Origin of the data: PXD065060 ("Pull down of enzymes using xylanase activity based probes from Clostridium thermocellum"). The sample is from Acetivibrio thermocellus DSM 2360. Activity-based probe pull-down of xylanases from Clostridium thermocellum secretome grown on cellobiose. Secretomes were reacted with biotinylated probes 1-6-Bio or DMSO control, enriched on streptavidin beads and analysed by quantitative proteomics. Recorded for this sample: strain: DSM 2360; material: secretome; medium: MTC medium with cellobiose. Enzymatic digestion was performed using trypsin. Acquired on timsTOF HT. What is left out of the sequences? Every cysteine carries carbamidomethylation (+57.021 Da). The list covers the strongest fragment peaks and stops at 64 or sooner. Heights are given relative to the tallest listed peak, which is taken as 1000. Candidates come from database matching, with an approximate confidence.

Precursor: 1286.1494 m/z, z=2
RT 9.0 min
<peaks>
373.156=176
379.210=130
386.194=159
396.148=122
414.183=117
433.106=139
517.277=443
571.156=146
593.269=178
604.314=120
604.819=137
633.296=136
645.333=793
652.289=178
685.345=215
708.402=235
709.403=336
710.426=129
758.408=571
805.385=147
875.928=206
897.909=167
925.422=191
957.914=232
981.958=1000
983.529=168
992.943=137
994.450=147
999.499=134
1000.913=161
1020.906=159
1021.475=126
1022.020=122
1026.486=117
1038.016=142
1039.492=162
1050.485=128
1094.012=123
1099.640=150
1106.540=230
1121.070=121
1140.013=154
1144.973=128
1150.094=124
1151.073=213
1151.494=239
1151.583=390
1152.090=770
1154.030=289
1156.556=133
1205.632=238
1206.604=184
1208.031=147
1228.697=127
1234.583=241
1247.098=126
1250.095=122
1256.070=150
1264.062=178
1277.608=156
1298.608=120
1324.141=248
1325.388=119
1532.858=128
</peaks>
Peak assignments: y5 517.277, y6 645.333, y7 758.408, y21-H2O^2+ 1156.556, b9-H2O 1021.475, parent-NH3^2+ 1277.608
Ranking: {"IQQENPEEAAYAEVQLIQPASSR": "60%", "something else": "40%"}